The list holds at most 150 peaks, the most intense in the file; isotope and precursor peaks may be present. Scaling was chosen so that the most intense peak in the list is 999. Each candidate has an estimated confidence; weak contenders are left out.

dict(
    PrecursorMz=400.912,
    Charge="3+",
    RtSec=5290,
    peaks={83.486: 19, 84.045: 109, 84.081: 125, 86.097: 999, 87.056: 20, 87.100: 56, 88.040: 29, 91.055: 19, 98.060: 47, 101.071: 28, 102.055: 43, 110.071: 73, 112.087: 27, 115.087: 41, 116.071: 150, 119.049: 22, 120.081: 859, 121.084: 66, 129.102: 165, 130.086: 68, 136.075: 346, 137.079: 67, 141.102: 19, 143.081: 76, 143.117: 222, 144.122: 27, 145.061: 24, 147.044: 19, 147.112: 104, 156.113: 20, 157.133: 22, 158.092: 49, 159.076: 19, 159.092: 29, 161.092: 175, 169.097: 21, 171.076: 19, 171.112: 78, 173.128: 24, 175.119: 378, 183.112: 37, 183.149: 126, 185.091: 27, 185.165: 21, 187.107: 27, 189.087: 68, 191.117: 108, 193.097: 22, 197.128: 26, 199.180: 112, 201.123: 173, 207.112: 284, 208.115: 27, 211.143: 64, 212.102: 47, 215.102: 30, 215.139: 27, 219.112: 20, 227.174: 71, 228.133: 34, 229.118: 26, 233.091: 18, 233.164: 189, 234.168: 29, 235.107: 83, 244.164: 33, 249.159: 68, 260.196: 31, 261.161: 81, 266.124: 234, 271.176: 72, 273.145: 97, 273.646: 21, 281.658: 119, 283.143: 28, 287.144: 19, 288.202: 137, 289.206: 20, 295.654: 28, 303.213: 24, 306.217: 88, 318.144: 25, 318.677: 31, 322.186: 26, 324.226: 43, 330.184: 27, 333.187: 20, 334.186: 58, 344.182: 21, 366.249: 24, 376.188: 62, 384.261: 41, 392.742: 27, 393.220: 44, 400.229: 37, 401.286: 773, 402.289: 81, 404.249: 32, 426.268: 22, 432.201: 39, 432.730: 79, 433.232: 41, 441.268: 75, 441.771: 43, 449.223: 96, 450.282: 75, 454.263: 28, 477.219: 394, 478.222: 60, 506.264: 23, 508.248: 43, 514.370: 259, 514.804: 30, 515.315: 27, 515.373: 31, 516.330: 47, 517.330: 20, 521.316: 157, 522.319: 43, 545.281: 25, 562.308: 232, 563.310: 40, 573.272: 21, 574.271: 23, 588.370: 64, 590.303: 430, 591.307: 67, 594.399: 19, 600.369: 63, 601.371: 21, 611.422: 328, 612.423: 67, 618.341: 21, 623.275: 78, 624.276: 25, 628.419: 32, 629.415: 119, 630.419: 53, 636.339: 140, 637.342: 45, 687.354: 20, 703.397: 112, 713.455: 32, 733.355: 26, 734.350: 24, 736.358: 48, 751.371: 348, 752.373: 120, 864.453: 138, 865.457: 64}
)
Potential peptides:
* (cam)-AHPNLPILIR | 50%
* AH(cam)PNLPILIR | 20%
* none of these | 30%
These differ only in where the modification sits.
Precursor neutral mass: 1199.714 Da
Ion assignments (best match): 86.097 Imm-L/I, 87.056 Imm-N, 87.100 Imm-L/I isotope, 101.071 a1, 110.071 Imm-H, 112.087 Imm-R-NH3, 158.092 y1-NH3, 175.119 y1, 266.124 b2, 271.176 y2-NH3, 287.144 b5-NH3++, 288.202 y2, 289.206 y2 isotope, 295.654 b5++, 306.217 y5++, 324.226 LPI internal, 344.182 b6++, 384.261 y3-NH3, 449.223 a4, 477.219 b4, 478.222 b4 isotope, 514.370 y4, 515.373 y4 isotope, 562.308 a5, 563.310 a5 isotope, 573.272 b5-NH3, 590.303 b5, 591.307 b5 isotope, 594.399 y5-NH3, 611.422 y5, 612.423 y5 isotope, 687.354 b6

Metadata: Species sampled: Mus musculus. Sample conditions: genotype: wild type. The proteins had been digested by trypsin. Peptides were fragmented with HCD and the spectra were recorded on Q Exactive Plus.